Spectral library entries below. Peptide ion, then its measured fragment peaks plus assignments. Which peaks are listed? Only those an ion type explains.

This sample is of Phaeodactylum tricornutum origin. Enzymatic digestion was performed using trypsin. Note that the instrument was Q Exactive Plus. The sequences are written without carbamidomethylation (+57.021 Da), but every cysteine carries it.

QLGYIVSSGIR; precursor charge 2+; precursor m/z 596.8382
84.045	236	Q-NH3 immonium
86.097	999	L/I immonium
101.071	126	a1+
136.075	929	Y immonium
158.092	62	y1-NH3+
175.118	206	y1+
214.154	218	a2+
224.138	96	b2-H2O+
225.122	62	b2-NH3+
242.149	93	b2+
445.205	70	b4-NH3+
519.286	260	y5+
587.829	159	precursor-H2O++
618.353	361	y6+
731.438	256	y7+
894.503	75	y8+
951.520	431	y9+
Confidence: firm, 99%

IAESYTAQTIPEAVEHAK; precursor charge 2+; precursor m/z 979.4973
136.075	113	Y immonium
157.132	82	a2+
185.128	215	b2+
200.138	75	y2-H2O+
201.086	104	int. AE
270.107	89	int. AES-H2O
288.118	82	int. AES
314.171	95	b3+
355.208	207	y3+
401.203	60	b4+
484.252	133	y4+
526.250	67	int. PEAVE
654.355	101	y6+
663.307	98	int. PEAVEH
863.427	64	y8-NH3+
880.450	999	y8+
947.451	87	b9-H2O+
993.536	152	y9+
1094.582	236	y10+
1205.618	159	y11-NH3+
1222.640	102	y11+
1293.674	185	y12+
1394.722	217	y13+
Confidence: firm, 99%

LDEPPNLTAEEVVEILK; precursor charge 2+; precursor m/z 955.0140
147.112	156	y1+
199.107	48	int. EP-CO
201.123	188	a2+
212.102	138	int. PN
227.101	113	int. EP
229.117	276	b2+
260.196	170	y2+
309.154	115	int. PPN
342.128	53	int. DEP
373.279	50	y3+
422.237	64	int. PPNL
776.432	999	y14++
951.475	137	b9+
958.538	48	y8+
1029.571	100	y9+
1130.632	282	y10+
1243.695	51	y11+
1454.792	200	y13+
Confidence: firm, 99%

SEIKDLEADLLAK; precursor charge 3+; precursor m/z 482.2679
102.055	279	E immonium
129.102	999	y1-H2O+
130.086	174	y1-NH3+
147.112	292	y1+
189.086	620	a2+
200.138	63	y2-H2O+
201.123	173	y2-NH3+
217.081	367	b2+
218.149	367	y2+
300.154	162	int. ADL
331.232	216	y3+
357.212	139	int. IKD
413.240	77	int. ADLL
444.317	219	y4+
558.316	107	y10++
559.342	173	y5+
573.285	148	b5+
630.380	267	y6+
686.370	96	b6+
759.420	72	y7+
987.527	169	y9+
Confidence: firm, 99%

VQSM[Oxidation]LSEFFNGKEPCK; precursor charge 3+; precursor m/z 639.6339
147.112	214	y1+
201.122	133	int. LS
211.107	339	b2-NH3+
217.080	122	int. SE
228.133	465	b2+
235.073	501	int. SM[Oxidation]
258.088	197	int. PC
307.142	190	y2+
348.157	180	int. SM[Oxidation]L
404.194	999	y3+
515.226	208	y4-H2O+
533.236	156	y4+
563.770	102	y9++
671.806	186	y11++
718.351	301	y6+
728.344	116	y12++
832.395	362	y7+
979.464	329	y8+
1126.532	211	y9+
1255.575	122	y10+
1342.606	205	y11+
1455.698	116	y12+
Confidence: firm, 99%

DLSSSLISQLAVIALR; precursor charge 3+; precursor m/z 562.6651
175.119	246	y1+
201.124	999	a2+
229.119	103	b2+
244.091	87	int. SSS-H2O
262.103	69	int. SSS
288.203	61	y2+
329.184	71	int. ISQ
359.240	201	y3+
375.190	47	int. LSSS
472.326	421	y4+
571.390	499	y5+
642.427	494	y6+
755.512	268	y7+
970.602	378	y9+
Confidence: firm, 99%